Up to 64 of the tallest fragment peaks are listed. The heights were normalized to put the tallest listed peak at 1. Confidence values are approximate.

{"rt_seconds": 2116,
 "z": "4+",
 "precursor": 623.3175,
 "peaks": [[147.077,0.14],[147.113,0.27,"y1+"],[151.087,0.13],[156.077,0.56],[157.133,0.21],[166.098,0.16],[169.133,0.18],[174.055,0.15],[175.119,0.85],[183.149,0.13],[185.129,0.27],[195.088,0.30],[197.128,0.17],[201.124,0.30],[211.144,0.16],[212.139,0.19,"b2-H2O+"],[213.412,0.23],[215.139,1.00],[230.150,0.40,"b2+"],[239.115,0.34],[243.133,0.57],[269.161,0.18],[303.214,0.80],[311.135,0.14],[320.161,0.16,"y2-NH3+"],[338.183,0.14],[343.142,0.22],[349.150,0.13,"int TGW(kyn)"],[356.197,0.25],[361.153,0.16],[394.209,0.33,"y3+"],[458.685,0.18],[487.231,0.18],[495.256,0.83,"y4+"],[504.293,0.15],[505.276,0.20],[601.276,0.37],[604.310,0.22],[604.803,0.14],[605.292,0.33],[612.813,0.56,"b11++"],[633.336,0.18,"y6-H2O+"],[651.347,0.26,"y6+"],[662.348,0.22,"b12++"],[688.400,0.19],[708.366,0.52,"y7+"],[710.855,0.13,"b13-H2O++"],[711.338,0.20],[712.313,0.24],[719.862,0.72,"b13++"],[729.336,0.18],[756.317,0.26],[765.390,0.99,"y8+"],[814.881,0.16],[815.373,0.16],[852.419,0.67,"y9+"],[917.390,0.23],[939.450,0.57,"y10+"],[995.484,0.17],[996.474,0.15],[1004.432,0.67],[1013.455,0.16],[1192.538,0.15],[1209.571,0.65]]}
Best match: KTPVKEPNSENVDISSGGGVTGW(kyn)K
Assignment confidence: 0.90
Chemical formula: C106H172N30O39 | Monoisotopic mass: 2489.2398 Da | Precursor mass error: +0.4 ppm | Bond coverage: 12 of 23 | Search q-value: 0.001 | Measured neutral mass: 2489.241 Da

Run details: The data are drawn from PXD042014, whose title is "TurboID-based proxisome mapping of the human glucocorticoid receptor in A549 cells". The analysed material came from Homo sapiens. The sample: strain: A549; material: cells; extract: streptavidin pull-down of biotinylated proteins. Proteins were digested with trypsin. Fragment spectra were generated by HCD and measured on Q Exactive HF.